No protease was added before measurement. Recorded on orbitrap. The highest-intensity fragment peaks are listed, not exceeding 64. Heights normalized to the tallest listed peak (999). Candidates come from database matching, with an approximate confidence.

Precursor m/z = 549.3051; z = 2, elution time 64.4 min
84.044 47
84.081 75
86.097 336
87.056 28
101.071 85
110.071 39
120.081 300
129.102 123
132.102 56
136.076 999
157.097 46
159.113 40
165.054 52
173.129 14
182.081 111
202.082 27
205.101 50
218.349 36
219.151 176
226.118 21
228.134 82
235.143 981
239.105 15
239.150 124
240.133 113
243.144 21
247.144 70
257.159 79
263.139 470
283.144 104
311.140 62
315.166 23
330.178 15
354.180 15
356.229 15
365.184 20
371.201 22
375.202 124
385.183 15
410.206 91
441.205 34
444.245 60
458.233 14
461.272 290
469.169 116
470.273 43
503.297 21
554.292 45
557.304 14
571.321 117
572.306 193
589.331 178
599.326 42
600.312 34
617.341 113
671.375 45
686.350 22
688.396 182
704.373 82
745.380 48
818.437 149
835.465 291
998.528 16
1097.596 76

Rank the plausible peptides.
- VYFVQKNSL (prob. 99%)

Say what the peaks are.
| m/z | ion |
|---|---|
| 136.08 | imm Y |
| 235.14 | a2 |
| 263.14 | b2 |
| 86.10 | imm L/I |
| 120.08 | imm F |
| 835.47 | y7 |
| 461.27 | y4 |
| 572.31 | y5-NH3 |
| 688.40 | y6 |
| 589.33 | y5 |
| 219.15 | int FV-CO |
| 818.44 | y7-NH3 |
| 375.20 | int FVQ |
| 571.32 | y5-H2O |
| 283.14 | int YF-CO |
| 410.21 | b3 |
| 101.07 | imm Q |
| 228.13 | int VQ |
| 257.16 | int QK |
| 1097.60 | prec |
| 84.08 | imm K-NH3 |
| 247.14 | int FV |
| 311.14 | int YF |
| 444.25 | y4-NH3 |
| 132.10 | y1 |
| 84.04 | imm Q-NH3 |
| 671.38 | y6-NH3 |
| 470.27 | int VQKN |
| 87.06 | imm N |
| 202.08 | int NS |
| 315.17 | y3-H2O |
| 371.20 | int QKN |
| 503.30 | int FVQK |
| 243.14 | int KN |
| 998.53 | y8 |
| 330.18 | int KNS |
| 356.23 | int VQK |
| 458.23 | int QKNS |

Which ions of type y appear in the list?
y1, y4, y5, y6, y7 and y8.

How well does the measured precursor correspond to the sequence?
The m/z should be 549.3031 in theory, so the error is +3.6 ppm.

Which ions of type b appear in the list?
b2 and b3.